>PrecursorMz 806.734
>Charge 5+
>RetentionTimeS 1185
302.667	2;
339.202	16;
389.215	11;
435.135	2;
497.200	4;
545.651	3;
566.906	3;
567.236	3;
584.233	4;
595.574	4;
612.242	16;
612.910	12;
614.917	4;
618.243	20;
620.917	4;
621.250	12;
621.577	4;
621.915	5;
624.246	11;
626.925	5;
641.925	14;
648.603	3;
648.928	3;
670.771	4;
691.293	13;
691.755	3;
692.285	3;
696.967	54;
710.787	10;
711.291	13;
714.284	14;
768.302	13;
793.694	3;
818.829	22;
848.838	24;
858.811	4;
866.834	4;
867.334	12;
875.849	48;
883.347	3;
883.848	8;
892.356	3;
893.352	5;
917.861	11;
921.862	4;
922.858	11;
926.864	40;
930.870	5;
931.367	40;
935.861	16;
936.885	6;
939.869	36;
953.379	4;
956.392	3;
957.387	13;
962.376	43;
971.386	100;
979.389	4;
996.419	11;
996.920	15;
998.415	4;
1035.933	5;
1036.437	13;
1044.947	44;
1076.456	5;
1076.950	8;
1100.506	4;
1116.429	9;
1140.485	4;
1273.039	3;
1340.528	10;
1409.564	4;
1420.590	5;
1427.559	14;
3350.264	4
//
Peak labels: {"b18 2+": 971.386, "y18 3+": 696.967, "y15 2+": 875.849, "y18 2+": 1044.947, "b18-H2O 2+": 962.376, "y16-NH3 2+": 931.367, "b17-H2O 2+": 926.864, "y16 2+": 939.869, "b15 2+": 848.838, "y14 2+": 818.829, "b17 2+": 935.861, "PIQ internal": 339.202, "y17 2+ isotope": 996.920, "b12 2+": 714.284, "b12": 1427.559, "y12 2+ isotope": 711.291, "y13 2+": 768.302, "y18-NH3 2+": 1036.437, "y15-NH3 2+": 867.334, "y17 2+": 996.419, "b17 3+": 624.246, "y4": 389.215, "y12 2+": 710.787, "b11": 1340.528, "b9": 1116.429, "b16-NH3 2+": 883.848, "b20 2+ isotope": 1076.950, "y16 3+": 626.925, "y16-H2O 2+": 930.870, "b20 2+": 1076.456, "y18-H2O 2+": 1035.933, "y12": 1420.590, "y15-H2O 2+": 866.834, "y10": 1100.506, "y15 3+": 584.233, "b21 2+": 1140.485, "b12-H2O": 1409.564, "b8": 979.389, "b11 2+": 670.771, "b16 2+": 892.356, "b16-H2O 2+": 883.347}
Matches:
#1 SC[Carbamidomethyl]ESERTEHSHSPGDSSAPIQNTDC[Carbamidomethyl]C[Carbamidomethyl]HSSERDGGQK | 0.90
Modifications: carbamidomethylation on C2, carbamidomethylation on C25 and carbamidomethylation on C26
Molecular formula: C154H241N55O67S3
Monoisotopic mass: 4028.6304 Da
Share of listed intensity explained: 77%
Cleavages seen: 16 of 35
Species: Homo sapiens
Precursor neutral mass: 4028.634 Da
Residues whose order the peaks leave open: S1-E8, S10-H11, P13-D15, H27-D32, G33-K36

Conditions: Source species: Homo sapiens. Recorded for this sample: strain: U2OS; treatment: untreated; time: 0 h; extract: His10-SUMO-2 conjugate purification (denaturing). Digested with trypsin. Fragmentation was carried out by HCD.